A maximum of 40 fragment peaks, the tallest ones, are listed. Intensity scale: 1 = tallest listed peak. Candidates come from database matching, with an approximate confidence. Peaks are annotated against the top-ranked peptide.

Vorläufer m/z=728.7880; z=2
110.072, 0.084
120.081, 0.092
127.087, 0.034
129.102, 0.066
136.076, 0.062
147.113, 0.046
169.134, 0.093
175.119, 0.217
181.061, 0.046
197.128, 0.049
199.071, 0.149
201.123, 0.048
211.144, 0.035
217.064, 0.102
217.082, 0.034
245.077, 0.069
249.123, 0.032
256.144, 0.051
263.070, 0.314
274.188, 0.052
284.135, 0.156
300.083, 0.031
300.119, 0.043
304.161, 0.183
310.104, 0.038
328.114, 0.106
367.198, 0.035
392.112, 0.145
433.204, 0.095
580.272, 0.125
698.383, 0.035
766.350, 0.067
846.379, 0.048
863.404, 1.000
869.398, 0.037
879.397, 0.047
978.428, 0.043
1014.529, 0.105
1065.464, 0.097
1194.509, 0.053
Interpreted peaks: y1 +R (175.119), y2 +E (304.161), y3 +E (433.204), y4 +F (580.272), y5 +W (766.350), y6 +P (863.404), y7 +D (978.428), y8 +S (1065.464), y9 +E (1194.509), b2 +M(+15.99)D (263.070), b3 +E (392.112), y6-NH3 (846.379), b2-CH4SO (199.071), b3-CH4SO (328.114), int ES (217.082), int DE (245.077), int SDP (300.119), imm. F (120.081)
Assignment: M(+15.99)DESDPWFEER (0.99)
Mods: oxidation on M1
Molecular formula: C62H85N15O24S
Observed mass: 1455.561 Da
Stretches of unproven order: M1-D2

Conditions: The study covers Spodoptera frugiperda and Trichoplusia ni. Sample details: strain: Sf21; material: cells; extract: tryptic peptides, high pH reversed-phase prefractionated; method: MaxQuant Andromeda peak list, HCD FTMS. Digestion of the proteins employed trypsin. These are deconvoluted peaks, so an ion of higher charge, the precursor included, can appear at its 1+ m/z.